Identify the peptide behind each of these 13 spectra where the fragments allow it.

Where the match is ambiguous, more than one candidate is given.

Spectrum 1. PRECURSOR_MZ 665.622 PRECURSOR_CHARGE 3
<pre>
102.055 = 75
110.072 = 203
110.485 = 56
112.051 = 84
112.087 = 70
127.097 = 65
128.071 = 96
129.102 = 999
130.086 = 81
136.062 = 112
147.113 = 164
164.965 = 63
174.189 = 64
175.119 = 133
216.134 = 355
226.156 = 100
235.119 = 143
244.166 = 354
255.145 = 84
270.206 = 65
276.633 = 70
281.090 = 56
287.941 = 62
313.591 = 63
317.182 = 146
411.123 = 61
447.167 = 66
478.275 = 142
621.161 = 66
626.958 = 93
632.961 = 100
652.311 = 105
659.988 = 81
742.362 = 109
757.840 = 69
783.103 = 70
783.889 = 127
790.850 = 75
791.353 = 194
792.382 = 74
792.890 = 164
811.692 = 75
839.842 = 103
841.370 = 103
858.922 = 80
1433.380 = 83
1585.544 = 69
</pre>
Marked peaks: no ion series assigned
Best hit: unidentified

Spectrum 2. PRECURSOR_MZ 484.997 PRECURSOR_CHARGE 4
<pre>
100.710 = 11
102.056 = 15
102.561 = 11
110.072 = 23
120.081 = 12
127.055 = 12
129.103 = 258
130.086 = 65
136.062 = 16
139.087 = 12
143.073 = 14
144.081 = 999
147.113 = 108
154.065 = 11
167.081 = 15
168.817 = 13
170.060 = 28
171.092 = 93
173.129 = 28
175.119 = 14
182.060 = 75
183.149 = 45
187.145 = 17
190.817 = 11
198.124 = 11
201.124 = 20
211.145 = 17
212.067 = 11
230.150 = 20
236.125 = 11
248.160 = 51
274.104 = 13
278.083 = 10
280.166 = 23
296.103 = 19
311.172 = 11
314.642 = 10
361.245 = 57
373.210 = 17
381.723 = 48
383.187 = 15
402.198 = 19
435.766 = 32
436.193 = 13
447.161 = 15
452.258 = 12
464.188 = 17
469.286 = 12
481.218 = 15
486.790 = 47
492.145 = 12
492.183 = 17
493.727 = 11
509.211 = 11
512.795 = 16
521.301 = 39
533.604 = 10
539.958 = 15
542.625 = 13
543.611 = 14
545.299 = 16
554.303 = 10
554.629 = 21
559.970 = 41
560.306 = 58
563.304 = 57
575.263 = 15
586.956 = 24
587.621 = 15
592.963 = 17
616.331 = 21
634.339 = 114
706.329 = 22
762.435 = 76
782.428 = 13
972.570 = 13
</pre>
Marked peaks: no ion series assigned
Best hit: no confident match

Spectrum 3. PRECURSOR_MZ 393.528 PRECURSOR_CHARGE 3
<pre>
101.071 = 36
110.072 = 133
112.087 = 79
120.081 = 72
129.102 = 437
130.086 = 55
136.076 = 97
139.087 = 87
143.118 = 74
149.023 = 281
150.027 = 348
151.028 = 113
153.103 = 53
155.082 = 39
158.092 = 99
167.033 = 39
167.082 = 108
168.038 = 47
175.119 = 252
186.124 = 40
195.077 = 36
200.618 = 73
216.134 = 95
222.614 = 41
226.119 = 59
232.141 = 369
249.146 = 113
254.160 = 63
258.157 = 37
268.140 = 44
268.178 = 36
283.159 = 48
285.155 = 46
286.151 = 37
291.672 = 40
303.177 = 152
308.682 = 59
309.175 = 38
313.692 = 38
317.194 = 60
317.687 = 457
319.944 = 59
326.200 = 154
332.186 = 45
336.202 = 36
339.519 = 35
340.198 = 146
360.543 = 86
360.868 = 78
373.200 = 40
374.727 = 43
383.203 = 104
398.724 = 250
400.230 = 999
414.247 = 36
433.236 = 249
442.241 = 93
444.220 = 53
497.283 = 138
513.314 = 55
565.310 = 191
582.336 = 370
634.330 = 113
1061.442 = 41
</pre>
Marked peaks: 112.087 immonium R-NH3; 158.092 y1-NH3; 175.119 y1; 216.134 b2; 222.614 y4^2; 232.141 y2; 285.155 b3-H3PO4; 360.868 p-H3PO4^3; 398.724 y7^2; 433.236 y8-H3PO4^2; 444.220 y4; 497.283 y9-H3PO4^2; 565.310 internal PRVPD
Best hit: SKS(ph)PRVPDGR
Estimated confidence: almost certain
Also possible: none
Theoretical neutral mass: 1177.5605 Da
Intensity explained: 25%

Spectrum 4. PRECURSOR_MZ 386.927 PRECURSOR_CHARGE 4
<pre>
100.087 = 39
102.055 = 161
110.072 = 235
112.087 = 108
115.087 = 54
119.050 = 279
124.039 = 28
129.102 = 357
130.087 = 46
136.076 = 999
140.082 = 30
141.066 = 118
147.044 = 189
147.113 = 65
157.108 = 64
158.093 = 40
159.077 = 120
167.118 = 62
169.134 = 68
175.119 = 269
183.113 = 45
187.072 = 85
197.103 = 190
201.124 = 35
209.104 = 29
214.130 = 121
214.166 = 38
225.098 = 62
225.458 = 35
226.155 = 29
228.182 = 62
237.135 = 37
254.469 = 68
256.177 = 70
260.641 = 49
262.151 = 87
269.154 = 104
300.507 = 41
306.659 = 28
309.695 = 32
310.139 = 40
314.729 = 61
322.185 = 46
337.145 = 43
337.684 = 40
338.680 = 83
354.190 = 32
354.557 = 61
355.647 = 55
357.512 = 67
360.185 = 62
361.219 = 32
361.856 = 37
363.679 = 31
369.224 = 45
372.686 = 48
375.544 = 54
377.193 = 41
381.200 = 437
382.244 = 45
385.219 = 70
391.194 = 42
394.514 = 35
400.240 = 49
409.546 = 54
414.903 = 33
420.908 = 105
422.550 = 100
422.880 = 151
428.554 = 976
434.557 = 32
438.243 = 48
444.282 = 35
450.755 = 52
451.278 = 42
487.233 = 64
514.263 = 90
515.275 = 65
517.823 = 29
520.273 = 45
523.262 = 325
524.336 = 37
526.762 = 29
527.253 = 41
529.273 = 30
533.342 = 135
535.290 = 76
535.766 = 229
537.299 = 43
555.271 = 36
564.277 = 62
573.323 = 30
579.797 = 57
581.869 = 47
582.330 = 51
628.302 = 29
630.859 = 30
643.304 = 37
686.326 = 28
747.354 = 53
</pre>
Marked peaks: 110.072 immonium H; 112.087 immonium R-NH3; 136.076 immonium Y; 157.108 y1-H2O; 158.093 y1-NH3; 175.119 y1; 269.154 y4-H3PO4^2; 310.139 internal PPD; 337.684 y5-H3PO4^2; 377.193 b3; 381.200 y6-H3PO4^2; 400.240 y3-H3PO4; 487.233 y8-H3PO4^2; 535.766 y9-H3PO4^2; 537.299 y4-H3PO4; 686.326 b6
Best hit: YGRPPDSHHS(ph)RR
Estimated confidence: highly likely
Also possible: none
Theoretical neutral mass: 1543.6794 Da
Intensity explained: 29%

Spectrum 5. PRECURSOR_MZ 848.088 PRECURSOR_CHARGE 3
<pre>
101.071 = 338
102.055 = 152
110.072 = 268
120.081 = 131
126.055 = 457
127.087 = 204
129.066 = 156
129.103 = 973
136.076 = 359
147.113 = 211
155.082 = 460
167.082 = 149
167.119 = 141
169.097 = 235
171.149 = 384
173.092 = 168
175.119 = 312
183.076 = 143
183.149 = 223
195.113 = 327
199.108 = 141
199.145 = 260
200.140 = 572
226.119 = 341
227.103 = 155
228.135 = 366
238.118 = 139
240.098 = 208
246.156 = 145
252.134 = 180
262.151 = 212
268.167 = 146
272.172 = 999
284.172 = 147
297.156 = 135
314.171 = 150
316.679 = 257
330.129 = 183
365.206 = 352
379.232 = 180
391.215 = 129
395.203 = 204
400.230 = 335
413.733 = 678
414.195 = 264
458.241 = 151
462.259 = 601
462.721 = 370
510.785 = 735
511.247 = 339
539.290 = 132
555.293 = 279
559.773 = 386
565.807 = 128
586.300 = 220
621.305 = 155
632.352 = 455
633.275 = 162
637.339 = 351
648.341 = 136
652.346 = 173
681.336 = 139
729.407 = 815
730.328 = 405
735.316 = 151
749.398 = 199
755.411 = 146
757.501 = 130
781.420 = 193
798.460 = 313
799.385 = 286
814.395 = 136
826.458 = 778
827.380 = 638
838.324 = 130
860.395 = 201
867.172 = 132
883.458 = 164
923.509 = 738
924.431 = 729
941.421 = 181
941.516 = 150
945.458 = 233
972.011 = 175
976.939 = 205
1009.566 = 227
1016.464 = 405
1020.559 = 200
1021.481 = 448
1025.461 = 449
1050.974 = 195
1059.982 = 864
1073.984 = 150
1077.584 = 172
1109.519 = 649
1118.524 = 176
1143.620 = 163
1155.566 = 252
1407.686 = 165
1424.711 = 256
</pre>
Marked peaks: no ion series assigned
Best hit: unassigned

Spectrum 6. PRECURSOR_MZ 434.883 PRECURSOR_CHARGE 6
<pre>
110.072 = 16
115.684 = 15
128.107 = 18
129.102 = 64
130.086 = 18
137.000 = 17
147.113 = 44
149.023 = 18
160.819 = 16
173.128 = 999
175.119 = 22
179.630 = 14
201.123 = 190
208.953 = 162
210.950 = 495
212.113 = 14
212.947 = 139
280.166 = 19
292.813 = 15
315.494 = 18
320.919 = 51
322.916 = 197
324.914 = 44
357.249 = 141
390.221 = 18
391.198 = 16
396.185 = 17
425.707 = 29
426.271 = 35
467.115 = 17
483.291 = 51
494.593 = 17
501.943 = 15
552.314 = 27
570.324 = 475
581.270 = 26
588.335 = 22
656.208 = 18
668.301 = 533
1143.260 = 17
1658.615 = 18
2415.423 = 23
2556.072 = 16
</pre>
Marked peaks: no ion series assigned
Best hit: no confident match

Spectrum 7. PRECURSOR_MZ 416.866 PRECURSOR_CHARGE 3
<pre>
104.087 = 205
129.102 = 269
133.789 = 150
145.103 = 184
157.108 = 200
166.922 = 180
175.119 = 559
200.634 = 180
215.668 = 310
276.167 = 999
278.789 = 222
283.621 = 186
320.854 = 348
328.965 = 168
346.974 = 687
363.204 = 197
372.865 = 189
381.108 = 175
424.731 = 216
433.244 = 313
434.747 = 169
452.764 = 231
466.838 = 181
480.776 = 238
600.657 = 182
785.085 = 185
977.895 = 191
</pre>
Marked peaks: no ion series assigned
Best hit: no reliable match

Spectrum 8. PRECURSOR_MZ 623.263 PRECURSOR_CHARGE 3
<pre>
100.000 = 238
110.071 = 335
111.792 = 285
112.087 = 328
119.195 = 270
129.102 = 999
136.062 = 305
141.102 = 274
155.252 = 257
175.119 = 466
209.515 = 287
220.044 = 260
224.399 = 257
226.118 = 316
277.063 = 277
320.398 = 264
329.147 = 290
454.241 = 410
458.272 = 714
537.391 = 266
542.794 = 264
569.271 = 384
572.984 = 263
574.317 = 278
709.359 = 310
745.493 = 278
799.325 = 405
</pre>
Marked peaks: no ion series assigned
Best hit: no reliable match

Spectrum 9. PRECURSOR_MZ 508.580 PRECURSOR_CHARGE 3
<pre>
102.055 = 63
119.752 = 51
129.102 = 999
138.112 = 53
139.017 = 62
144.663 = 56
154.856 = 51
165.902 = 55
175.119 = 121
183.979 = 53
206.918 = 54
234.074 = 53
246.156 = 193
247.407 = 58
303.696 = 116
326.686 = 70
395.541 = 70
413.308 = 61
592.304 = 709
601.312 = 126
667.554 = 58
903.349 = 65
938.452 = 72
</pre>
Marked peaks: no ion series assigned
Best hit: no reliable match

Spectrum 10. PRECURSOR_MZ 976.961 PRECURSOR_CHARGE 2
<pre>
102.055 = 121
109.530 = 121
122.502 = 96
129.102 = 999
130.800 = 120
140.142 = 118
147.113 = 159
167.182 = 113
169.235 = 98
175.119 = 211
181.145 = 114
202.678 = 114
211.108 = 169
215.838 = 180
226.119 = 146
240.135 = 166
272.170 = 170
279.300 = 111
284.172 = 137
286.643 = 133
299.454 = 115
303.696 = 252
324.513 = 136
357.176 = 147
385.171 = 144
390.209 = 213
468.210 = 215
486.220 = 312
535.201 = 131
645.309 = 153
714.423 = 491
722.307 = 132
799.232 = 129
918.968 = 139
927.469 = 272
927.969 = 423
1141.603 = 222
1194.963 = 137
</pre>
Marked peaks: no ion series assigned
Best hit: none found

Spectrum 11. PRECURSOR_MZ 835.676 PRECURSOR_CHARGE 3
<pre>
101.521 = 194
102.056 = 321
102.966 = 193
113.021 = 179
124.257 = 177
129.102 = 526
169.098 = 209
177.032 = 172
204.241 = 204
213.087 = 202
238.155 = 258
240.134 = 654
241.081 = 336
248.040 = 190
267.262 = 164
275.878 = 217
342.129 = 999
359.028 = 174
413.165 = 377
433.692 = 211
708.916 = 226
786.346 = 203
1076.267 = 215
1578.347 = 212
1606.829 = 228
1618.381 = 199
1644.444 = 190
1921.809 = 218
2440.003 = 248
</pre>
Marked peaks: no ion series assigned
Best hit: not identified

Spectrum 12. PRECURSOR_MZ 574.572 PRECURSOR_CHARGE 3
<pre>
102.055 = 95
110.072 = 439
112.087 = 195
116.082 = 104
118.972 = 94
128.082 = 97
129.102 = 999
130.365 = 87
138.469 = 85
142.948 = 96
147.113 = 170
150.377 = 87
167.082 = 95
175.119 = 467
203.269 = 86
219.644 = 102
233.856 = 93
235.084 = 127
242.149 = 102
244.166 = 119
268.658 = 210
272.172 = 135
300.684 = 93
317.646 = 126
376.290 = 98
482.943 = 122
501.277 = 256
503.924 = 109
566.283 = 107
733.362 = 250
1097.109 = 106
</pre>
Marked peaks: no ion series assigned
Best hit: no confident match

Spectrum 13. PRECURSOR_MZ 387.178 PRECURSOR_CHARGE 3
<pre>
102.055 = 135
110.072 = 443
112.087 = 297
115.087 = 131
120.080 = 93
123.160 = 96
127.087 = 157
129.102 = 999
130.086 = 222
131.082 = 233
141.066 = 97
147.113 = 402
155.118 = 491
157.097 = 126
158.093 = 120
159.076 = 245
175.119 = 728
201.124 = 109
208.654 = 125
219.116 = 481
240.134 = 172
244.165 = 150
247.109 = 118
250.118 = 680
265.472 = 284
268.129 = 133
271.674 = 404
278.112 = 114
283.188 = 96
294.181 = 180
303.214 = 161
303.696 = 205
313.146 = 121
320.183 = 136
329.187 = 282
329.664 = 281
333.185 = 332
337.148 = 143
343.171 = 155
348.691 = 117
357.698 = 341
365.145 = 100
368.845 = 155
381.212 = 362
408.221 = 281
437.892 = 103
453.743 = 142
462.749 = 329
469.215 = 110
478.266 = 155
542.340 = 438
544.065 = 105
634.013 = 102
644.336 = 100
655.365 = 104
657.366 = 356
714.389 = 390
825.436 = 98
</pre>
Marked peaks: no ion series assigned
Best hit: no reliable match

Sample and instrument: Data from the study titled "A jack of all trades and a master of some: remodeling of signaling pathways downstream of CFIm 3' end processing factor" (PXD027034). The material is from Homo sapiens. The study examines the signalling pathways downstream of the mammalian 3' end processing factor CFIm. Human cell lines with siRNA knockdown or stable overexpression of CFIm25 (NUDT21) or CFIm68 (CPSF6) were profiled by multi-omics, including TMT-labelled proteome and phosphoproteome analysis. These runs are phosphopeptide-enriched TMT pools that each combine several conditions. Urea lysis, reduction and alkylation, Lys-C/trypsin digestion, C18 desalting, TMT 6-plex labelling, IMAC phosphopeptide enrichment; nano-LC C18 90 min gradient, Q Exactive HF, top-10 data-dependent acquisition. Acquisition instrument: Q Exactive HF.